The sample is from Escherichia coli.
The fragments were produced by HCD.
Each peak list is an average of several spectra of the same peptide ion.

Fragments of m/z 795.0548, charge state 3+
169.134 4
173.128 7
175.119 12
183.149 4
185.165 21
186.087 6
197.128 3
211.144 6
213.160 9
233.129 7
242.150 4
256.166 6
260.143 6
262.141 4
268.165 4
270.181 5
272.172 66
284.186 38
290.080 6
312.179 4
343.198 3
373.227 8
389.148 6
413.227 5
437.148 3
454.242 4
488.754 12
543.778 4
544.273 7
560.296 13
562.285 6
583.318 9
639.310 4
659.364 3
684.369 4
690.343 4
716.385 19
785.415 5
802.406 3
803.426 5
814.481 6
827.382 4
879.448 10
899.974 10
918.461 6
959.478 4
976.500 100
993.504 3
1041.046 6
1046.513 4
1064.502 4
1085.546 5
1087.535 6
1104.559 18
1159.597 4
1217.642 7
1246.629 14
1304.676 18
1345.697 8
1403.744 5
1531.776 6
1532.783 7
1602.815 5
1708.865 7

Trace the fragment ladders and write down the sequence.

With m/z 795.0548 and charge 3+, the precursor has a neutral mass of 2382.143 Da.

Stepping through the y ions from the C-terminus, beginning from water plus a proton (19.018):
y1 175.119: +156.101 = R
y2 312.179: +137.060 = H
y3 413.227: +101.048 = T
y4 560.296: +147.069 = F
y5 659.364: +99.068 = V
y6 716.385: +57.021 = G
y7 879.448: +163.063 = Y
y8 976.500: +97.052 = P
y9 1104.559: +128.059 = Q
y10 1217.642: +113.083 = L/I
y11 1304.676: +87.034 = S
y12 1403.744: +99.068 = V
y13 1532.783: +129.039 = E
Mass difference, last y ion to MH+: 850.37 = a gap (residues unknown)

Reading from the N-terminal end, the b series starts at a proton (1.007):
b ion 256.166: +255.159 = a gap consistent with R + V
b ion 343.198: +87.032 = S
b ion 544.273: +201.075 = a gap consistent with N + S

b 544.273 plus y 1532.783 differs from the neutral mass plus two protons by 307.10 = a gap (residues unknown)

From these steps alone: <255.159>S<201.075><307.10>EVSLQPYGVFTHR. L = Leu or Ile.

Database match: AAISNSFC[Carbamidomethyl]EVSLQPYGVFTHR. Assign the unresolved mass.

Gap 255.159 -> AAI (255.158)
Gap 201.075 -> NS (201.075)
Gap 307.10 -> FC[Carbamidomethyl] (307.099)
The whole peptide comes to 2382.143 Da, against 2382.143 measured.

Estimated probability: 99%
Explained peaks: 175.119: y1 | 242.150: int LQ | 256.166: b3 | 290.080: int C[Carbamidomethyl]E | 312.179: y2 | 343.198: b4 | 389.148: int C[Carbamidomethyl]EV | 413.227: y3 | 437.148: int FC[Carbamidomethyl]E | 488.754: y8^2 | 543.778: y9-H2O^2 | 544.273: b6 | 560.296: y4 | 659.364: y5 | 716.385: y6 | 879.448: y7 | 959.478: y8-NH3 | 976.500: y8 | 1064.502: y18^2 | 1087.535: y9-NH3 | 1104.559: y9 | 1217.642: y10 | 1304.676: y11 | 1403.744: y12 | 1532.783: y13